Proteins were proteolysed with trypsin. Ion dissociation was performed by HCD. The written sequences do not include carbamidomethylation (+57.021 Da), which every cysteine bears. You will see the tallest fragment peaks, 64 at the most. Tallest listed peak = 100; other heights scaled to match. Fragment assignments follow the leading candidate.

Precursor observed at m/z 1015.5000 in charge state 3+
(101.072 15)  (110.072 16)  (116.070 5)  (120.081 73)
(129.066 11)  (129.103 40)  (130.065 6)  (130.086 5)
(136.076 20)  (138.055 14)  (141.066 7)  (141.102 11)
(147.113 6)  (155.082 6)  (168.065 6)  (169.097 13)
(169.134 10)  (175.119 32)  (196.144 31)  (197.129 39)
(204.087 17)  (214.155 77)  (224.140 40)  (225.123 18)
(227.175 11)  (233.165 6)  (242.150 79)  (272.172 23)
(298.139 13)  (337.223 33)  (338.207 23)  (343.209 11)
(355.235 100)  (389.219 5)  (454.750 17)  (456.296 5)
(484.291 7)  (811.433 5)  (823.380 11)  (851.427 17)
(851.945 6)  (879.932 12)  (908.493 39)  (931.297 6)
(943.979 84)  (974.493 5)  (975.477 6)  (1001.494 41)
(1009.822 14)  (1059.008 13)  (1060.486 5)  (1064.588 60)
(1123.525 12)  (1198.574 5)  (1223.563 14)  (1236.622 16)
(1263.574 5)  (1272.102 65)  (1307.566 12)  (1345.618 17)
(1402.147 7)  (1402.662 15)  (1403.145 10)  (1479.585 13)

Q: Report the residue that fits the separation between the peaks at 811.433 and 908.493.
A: The two peaks differ by 97.060; this matches proline (P), residue mass 97.053.

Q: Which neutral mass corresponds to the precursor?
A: 3043.478 Da, where the mass equals 3 times (m/z − 1.00728).

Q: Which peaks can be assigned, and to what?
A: 175.119 [y1 +R], 343.209 [y3 +PA], 811.433 [y9], 908.493 [y10 +P], 454.750 [y10 2+], 1064.588 [y12 +GV], 1236.622 [y14 +GD], 851.427 [y18 2+], 879.932 [y19 2+ +G], 943.979 [y21 2+ +GA], 1001.494 [y22 2+ +N(+0.98)], 1059.008 [y23 2+ +D], 1123.525 [y24 2+ +E], 1223.563 [y26 2+ +AE], 1272.102 [y27 2+ +P], 1345.618 [y28 2+ +F], 1402.147 [y29 2+ +L], 242.150 [b2 +QL], 355.235 [b3 +L], 1263.574 [y27-NH3 2+], 224.140 [b2-H2O], 225.123 [b2-NH3], 337.223 [b3-H2O], 338.207 [b3-NH3], 484.291 [b4-H2O], 1060.486 [b21-NH3 2+], 101.072 [a1], 214.155 [a2], 1009.822 [prec-NH3 3+], 129.066 [internal GA], 141.102 [internal PA-CO], 155.082 [internal GP], 169.097 [internal PA], 169.134 [internal VP-CO], 197.129 [internal VP], 227.175 [internal LL], 298.139 [internal PAE], 120.081 [imm(F)]

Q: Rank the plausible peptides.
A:
  QLLFPAEEDN(+0.98)GAGPPRDGDGVPGGGPLSPAR, probability 0.98

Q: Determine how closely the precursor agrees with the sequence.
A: The m/z calculates to 1015.4951, so the error is +4.8 ppm.

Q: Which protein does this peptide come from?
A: Rho guanine nucleotide exchange factor 1 (ARHGEF1, Q92888), residues 836 to 866.

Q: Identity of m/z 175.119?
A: m/z 175.119 is y1: the last residue (R), charge 1+.